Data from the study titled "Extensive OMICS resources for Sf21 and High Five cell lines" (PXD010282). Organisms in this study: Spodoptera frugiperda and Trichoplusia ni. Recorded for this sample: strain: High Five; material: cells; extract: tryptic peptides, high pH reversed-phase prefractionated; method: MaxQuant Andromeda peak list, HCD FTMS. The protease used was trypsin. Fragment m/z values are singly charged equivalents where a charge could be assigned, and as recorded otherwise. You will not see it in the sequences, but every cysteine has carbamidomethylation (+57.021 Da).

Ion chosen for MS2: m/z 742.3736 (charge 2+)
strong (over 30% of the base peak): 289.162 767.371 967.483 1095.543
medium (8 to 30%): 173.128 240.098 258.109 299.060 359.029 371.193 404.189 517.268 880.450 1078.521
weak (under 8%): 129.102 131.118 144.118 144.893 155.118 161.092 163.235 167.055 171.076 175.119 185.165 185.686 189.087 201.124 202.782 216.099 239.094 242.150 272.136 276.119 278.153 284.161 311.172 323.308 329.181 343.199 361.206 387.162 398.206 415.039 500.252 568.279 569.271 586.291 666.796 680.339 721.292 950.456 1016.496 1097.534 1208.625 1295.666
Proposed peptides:
1) TSSIQSISYIN[+0.9840]NR | secure
Modified residues: deamidation on N11; Molecular formula: C62H102N18O24; Precursor error: +0.8 ppm; Bond coverage: 11 of 12; Order taken from the database: T1-S2
Peak labels:
| m/z | ion |
|---|---|
| 175.119 | y1 |
| 289.162 | y2 |
| 404.189 | y3 |
| 680.339 | y5 |
| 767.371 | y6 |
| 880.450 | y7 |
| 1095.543 | y9 |
| 1208.625 | y10 |
| 1295.666 | y11 |
| 189.087 | b2 |
| 276.119 | b3 |
| 517.268 | b5 |
| 967.483 | b9 |
| 272.136 | y2-NH3 |
| 387.162 | y3-NH3 |
| 500.252 | y4-NH3 |
| 1078.521 | y9-NH3 |
| 171.076 | b2-H2O |
| 258.109 | b3-H2O |
| 371.193 | b4-H2O |
| 586.291 | b6-H2O |
| 950.456 | b9-NH3 |
| 161.092 | a2 |
| 173.128 | internal-SI-CO |
| 201.124 | internal-SI |
| 216.099 | internal-QS |
| 242.150 | internal-IQ |
| 311.172 | internal-SIQ-H2O |
| 329.181 | internal-SIQ |